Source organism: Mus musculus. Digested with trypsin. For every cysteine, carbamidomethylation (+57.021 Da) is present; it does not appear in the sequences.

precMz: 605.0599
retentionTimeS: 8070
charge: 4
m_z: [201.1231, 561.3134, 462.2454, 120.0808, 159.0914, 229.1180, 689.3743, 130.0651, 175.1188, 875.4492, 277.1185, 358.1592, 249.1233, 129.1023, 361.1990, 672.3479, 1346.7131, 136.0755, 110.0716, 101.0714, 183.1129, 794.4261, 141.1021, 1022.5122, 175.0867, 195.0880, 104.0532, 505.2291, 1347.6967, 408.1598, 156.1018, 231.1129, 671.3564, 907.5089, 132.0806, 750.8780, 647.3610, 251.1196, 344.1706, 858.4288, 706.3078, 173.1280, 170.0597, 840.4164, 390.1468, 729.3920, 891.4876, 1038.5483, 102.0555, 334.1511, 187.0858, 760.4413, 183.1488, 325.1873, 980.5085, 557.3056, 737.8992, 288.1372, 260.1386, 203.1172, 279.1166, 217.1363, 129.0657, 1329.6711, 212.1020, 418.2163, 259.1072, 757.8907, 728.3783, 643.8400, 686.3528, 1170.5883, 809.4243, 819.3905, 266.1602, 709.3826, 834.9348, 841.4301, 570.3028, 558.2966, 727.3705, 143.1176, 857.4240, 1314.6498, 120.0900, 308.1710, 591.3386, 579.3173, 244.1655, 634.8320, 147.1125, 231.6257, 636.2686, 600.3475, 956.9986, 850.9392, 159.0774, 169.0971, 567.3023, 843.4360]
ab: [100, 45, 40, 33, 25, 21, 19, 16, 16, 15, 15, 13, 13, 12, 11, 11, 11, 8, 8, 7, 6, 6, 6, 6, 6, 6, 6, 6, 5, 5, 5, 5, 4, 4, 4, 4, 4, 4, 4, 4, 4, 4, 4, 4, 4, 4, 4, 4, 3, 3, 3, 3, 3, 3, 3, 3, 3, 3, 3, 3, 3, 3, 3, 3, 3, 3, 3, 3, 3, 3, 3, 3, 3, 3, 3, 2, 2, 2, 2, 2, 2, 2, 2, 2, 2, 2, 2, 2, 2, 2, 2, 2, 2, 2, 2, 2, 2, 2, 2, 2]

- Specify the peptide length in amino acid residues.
  19 residues in total.

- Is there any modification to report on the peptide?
  Nope.

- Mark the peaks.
  imm. Q (101.0714) | imm. E (102.0555) | imm. M (104.0532) | imm. H (110.0716) | imm. F (120.0808) | imm. W (159.0914) | y1 (175.1188) | internal GH (195.0880) | a2 (201.1231) | internal PN (212.1020) | b2 (229.1180) | y3++ (231.6257) | internal EF-CO (249.1233) | internal FM-CO (251.1196) | internal EF-H2O (259.1072) | internal HK (266.1602) | internal EF (277.1185) | internal FM (279.1166) | internal IGH (308.1710) | internal PNI (325.1873) | y2-NH3 (344.1706) | b3 (358.1592) | y2 (361.1990) | internal EFM-H2O (390.1468) | internal EFM (408.1598) | y3 (462.2454) | b4 (505.2291) | y4 (561.3134) | b5 (636.2686) | y5-H2O (671.3564) | y5-NH3 (672.3479) | b17+++ (686.3528) | y5 (689.3743) | y11-NH3++ (729.3920) | y11++ (737.8992) | y13++ (834.9348) | y6-NH3 (858.4288) | y6 (875.4492) | y14++ (891.4876) | y15++ (956.9986) | y7 (1022.5122) | y10-NH3 (1329.6711) | y10 (1346.7131)

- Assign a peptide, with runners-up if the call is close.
  DIEFMIGHKPNIFWQVTWR
Estimated confidence: 0.99

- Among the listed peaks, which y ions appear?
  y1, y2, y3, y4, y5, y6, y7, y10, y11, y13, y14 and y15.